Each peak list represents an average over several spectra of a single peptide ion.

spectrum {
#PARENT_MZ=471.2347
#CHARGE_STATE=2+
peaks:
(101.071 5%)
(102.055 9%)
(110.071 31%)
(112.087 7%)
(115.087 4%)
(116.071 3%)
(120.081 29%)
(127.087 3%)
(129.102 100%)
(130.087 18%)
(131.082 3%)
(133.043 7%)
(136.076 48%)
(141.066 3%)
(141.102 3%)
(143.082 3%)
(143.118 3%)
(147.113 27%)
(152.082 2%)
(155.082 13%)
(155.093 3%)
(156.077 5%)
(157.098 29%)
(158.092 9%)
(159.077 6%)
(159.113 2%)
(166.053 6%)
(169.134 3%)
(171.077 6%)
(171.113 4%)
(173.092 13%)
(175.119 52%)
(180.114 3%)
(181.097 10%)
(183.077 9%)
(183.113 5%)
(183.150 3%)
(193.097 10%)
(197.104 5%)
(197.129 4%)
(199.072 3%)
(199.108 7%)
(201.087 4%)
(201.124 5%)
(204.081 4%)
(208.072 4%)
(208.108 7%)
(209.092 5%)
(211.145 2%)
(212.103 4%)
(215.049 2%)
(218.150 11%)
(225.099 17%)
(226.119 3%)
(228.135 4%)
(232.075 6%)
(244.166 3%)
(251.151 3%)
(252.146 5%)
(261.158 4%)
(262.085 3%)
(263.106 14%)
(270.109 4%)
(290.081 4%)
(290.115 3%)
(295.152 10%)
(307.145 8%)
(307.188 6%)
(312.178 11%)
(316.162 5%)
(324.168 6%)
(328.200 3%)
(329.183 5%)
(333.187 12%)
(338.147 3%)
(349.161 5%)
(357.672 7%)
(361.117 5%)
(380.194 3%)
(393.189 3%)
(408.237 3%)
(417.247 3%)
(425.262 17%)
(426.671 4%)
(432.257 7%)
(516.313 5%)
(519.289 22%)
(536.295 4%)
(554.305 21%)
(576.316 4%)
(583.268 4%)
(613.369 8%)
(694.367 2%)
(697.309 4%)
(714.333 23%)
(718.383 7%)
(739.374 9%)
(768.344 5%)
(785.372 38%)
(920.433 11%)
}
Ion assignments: 102.06 is immonium E, 110.07 is immonium H, 112.09 is immonium R-NH3, 129.10 is a2, 133.04 is immonium C(cam), 143.12 is int VA-CO, 157.10 is b2, 158.09 is y1-NH3, 171.11 is int VA, 175.12 is y1, 204.08 is int AC(+57.02)-CO, 228.14 is b3, 232.08 is int AC(+57.02), 251.15 is int LH, 262.09 is int C(+57.02)E-CO, 290.08 is int C(+57.02)E, 295.15 is y2-NH3, 312.18 is y2, 349.16 is y5-NH3²⁺, 357.67 is y5²⁺, 361.12 is int AC(+57.02)E, 380.19 is int ELH, 393.19 is y6²⁺, 408.24 is y3-NH3, 425.26 is y3, 536.30 is y4-H2O, 554.31 is y4, 697.31 is y5-NH3, 714.33 is y5, 768.34 is y6-NH3, 785.37 is y6
Candidate peptides:
- GVAC(+57.02)ELHR [99%]
Mods: carbamidomethylation on C4 | Elemental formula: C38H64N14O12S | Monoisotopic mass: 940.4549 Da | Share of listed intensity explained: 47% | Protein match: Probable hydrolase YcaC (ycaC, P21367)

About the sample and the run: The sample was taken from Escherichia coli. These are HCD spectra.